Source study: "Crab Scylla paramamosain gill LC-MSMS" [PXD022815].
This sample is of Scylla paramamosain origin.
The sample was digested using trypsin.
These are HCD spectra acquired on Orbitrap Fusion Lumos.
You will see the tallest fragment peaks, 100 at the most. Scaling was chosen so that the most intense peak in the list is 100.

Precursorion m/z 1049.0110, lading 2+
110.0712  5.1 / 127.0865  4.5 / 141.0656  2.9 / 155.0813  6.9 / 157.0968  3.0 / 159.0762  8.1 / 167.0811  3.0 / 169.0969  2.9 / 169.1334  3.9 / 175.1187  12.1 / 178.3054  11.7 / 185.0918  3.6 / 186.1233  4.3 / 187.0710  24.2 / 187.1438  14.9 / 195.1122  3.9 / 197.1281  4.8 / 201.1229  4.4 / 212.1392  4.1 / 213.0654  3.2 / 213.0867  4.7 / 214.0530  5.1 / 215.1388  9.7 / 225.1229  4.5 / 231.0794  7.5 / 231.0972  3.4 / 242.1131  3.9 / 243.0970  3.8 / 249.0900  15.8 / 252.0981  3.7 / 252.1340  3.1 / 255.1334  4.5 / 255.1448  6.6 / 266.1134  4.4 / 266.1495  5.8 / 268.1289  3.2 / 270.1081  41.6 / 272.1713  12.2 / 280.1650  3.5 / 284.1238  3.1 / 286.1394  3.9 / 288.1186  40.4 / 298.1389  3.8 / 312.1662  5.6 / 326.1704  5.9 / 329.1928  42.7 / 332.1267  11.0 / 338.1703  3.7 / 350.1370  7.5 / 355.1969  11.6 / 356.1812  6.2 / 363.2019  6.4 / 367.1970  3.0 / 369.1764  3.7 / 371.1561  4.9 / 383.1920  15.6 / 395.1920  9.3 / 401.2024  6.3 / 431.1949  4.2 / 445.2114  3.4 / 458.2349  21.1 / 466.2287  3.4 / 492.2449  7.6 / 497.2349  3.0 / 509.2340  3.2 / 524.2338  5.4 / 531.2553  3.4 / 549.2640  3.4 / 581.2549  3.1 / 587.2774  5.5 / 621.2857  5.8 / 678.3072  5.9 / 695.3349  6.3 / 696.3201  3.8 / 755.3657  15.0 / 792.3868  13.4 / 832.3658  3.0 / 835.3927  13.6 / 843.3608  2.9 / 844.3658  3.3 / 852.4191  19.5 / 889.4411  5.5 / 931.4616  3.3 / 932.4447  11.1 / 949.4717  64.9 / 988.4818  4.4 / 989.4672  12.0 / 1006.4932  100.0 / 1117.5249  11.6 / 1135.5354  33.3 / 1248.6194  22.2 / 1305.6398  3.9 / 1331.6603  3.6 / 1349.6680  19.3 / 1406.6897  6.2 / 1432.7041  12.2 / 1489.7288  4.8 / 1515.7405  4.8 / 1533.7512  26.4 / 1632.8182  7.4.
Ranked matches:
1) GETIVTM(+15.99)TLEGPPPAEEGPR (confidence 0.99)
Mods: oxidation on M7
Monoisotopic mass: 2096.0096 Da
Mass error: -1.0 ppm
Explained intensity: 79%
Bonds covered: 15 of 19
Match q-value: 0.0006
Protein: Sm protein B (O3P69_005576, A0AAW0U874)
Organism: Scylla paramamosain
Observed mass: 2096.007 Da
Stretches of unproven order: G1-E2, V5-M7, P14-A15
Assigned peaks:
127.09  internal GP-28
155.08  internal GP
159.08  a2
169.10  internal PA
175.12  y1
187.07  b2
187.14  internal TI-28
195.11  internal PP
197.13  internal TI-18
201.12  internal VT
213.09  internal ET-18
215.14  internal TI
231.08  internal TM(+15.99)-18
231.10  internal ET
249.09  internal TM(+15.99)
252.13  internal GPP
255.14  y2-17
266.11  internal EGP-18
266.15  internal PPA
270.11  b3-18
272.17  y2
284.12  internal EGP
288.12  b3
298.14  internal PAE
312.17  y3-17
329.19  y3
332.13  internal TM(+15.99)T-18
350.14  internal TM(+15.99)T
363.20  internal PPPA
383.19  b4-18
395.19  internal PPAE
401.20  b4
458.23  y4
492.24  internal PPPAE
524.23  internal PPAEE
581.25  internal PPAEEG
587.28  y5
621.29  internal PPPAEE
755.37  y7
835.39  y8-17
852.42  y8
931.46  y9-18
932.44  y9-17
949.47  y9
988.48  y10-18
989.47  y10-17
1006.49  y10
1117.52  y11-18
1135.54  y11
1248.62  y12
1331.66  y13-18
1349.67  y13
1432.70  y14-64
1533.75  y15-64
1632.82  y16-64